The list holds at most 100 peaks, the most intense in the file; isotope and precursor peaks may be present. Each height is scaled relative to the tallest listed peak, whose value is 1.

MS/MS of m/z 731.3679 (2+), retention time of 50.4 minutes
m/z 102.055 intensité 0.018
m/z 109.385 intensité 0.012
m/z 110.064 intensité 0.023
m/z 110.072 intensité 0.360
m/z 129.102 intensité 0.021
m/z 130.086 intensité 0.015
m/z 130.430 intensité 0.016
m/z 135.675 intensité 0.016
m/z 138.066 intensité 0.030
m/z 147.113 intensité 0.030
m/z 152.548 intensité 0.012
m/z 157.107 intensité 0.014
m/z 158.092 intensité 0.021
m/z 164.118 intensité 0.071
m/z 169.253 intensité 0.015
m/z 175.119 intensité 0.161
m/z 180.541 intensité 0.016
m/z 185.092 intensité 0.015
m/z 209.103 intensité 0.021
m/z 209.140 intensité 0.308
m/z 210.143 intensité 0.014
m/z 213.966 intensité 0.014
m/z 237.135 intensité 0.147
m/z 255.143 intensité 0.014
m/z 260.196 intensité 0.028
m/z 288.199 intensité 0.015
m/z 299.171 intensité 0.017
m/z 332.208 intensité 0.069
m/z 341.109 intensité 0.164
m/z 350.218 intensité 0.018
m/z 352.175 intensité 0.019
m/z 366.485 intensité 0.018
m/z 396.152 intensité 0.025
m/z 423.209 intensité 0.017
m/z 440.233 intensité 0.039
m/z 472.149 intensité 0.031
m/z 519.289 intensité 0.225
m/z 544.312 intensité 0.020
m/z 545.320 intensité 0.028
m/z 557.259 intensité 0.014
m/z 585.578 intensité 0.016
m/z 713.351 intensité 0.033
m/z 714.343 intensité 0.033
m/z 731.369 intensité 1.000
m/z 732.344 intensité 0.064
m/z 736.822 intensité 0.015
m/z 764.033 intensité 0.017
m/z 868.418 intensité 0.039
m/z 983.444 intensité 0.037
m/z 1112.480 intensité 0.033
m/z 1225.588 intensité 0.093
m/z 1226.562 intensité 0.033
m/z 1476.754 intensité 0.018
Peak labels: imm(E) 102.055, imm(H) 110.072, y(1)-H2O 157.107, y(1)-NH3 158.092, y(1) 175.119, AH internal 209.103, a(2) 209.140, a(2) M+1 210.143, b(2) 237.135, b(3)-H2O 332.208, b(3) 350.218, y(3)-NH3 352.175, y(4)-NH3 423.209, y(4) 440.233, y(8) 868.418, y(9) 983.444, y(10) 1112.480, y(11) 1225.588
Hits:
1) HVIEDEVAEAHGR (prob. 0.90)
Mods: none
Molecular formula: C61H96N20O22
Theoretical neutral mass: 1460.7008 Da
Error: +14.0 ppm
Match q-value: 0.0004
From protein: Radial spike protein 8 (RSP8, Q27YU6)
Protein positions: 28-40
Organism: Chlamydomonas reinhardtii
Measured neutral mass: 1460.721 Da
Order not fixed by the main ion series: H1-V2, E6-E9, A10-G12

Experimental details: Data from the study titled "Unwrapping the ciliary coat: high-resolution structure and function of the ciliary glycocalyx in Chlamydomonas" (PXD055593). Sampled organism(s): Chlamydomonas reinhardtii. Sample details: strain: M32; genotype: wild type; material: isolated cilia. The protein sample was treated with trypsin for digestion. Spectra were recorded on Q Exactive HF using HCD fragmentation.